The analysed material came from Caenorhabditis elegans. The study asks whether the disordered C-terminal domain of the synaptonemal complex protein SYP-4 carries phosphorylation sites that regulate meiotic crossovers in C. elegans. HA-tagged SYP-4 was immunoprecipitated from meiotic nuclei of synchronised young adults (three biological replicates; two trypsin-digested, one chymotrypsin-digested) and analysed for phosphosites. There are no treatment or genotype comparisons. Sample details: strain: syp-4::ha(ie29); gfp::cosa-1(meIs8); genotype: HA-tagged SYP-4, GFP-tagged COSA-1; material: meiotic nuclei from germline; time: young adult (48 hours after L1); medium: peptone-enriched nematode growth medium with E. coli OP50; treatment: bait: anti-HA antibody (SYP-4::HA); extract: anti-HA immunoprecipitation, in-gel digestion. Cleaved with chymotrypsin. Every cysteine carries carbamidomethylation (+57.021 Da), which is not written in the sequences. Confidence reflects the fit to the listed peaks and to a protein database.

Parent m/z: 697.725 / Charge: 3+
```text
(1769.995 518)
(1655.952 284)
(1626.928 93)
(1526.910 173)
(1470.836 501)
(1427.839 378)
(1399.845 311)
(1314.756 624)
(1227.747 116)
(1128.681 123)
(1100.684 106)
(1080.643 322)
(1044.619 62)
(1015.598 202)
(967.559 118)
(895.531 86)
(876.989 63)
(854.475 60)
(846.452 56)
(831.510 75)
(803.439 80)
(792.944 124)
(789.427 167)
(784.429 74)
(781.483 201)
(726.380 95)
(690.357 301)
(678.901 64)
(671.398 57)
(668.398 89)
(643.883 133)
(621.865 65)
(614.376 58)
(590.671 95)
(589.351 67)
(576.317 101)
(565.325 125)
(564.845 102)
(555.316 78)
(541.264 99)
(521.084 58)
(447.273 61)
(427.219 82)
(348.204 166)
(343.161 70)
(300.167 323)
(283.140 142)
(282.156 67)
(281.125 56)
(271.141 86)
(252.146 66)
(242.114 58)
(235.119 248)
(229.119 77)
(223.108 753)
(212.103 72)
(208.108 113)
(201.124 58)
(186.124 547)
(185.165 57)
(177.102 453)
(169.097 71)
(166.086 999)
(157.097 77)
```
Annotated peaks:
- 166.086: y1
- 223.108: y2
- 186.124: b2
- 300.167: b3
- 726.380: b7
- 854.475: b8
- 967.559: b9
- 1080.643: b10
- 589.351: b11++
- 1314.756: b12
- 1427.839: b13
- 1526.910: b14
- 1655.952: b15
- 1769.995: b16
- 169.097: b2-NH3
- 282.156: b3-H2O
- 283.140: b3-NH3
- 876.989: b16-NH3++
- 1399.845: a13
- 157.097: internal VG
- 201.124: internal SL
- 212.103: internal NP
- 229.119: internal VE
- 235.119: internal PH
- 271.141: internal NVG
- 343.161: internal VEN
- 348.204: internal LPH
- 427.219: internal PSLE
- 447.273: internal PHIV
- 555.316: internal PSLEK
- 576.317: internal PHIVE
- 668.398: internal PSLEKL
- 690.357: internal PHIVEN
Interpretation: GKNPSLEKLLPHIVENVGF
Match probability: 99%
Modifications: none
Molecular formula: C96H155N25O27
Monoisotopic mass: 2090.1524 Da
Explained intensity: 67%
Cleavages seen: 14 of 18
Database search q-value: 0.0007
Species: Caenorhabditis elegans
Neutral mass: 2090.153 Da